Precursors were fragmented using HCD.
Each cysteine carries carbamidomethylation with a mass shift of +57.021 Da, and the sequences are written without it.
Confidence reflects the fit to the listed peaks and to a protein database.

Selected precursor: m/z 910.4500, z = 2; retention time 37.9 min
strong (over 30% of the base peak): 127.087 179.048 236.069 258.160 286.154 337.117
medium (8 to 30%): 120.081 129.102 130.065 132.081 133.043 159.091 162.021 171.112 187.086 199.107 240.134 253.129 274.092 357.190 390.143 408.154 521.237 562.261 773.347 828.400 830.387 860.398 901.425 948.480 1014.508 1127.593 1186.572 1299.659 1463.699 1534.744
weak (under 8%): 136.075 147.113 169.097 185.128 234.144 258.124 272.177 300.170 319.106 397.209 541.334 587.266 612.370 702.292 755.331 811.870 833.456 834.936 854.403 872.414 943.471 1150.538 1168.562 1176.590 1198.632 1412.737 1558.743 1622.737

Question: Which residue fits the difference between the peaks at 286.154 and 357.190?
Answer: The peaks are 71.036 apart, matching alanine (A) with residue mass 71.037.

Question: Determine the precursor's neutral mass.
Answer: Result 1818.885 Da; calc: (m/z − 1.00728) × 2.

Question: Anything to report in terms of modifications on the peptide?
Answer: The answer is no.

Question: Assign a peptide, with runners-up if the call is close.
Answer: VWAGTEEVDKALLATGC (0.99)

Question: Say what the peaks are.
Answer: 133.043 imm C(cam), 159.091 imm W, 179.048 y1+, 185.128 internal AL, 236.069 y2+, 258.124 internal WA, 258.160 a2+, 286.154 b2+, 319.106 y3-H2O+, 337.117 y3+, 357.190 b3+, 390.143 y4-H2O+, 408.154 y4+, 521.237 y5+, 755.331 b7-H2O+, 773.347 b7+, 833.456 y8+, 854.403 b8-H2O+, 872.414 b8+, 948.480 y9+, 1168.562 b11-H2O+, 1176.590 y11+, 1186.572 b11+, 1299.659 b12+, 1412.737 b13+, 1463.699 y14+, 1534.744 y15+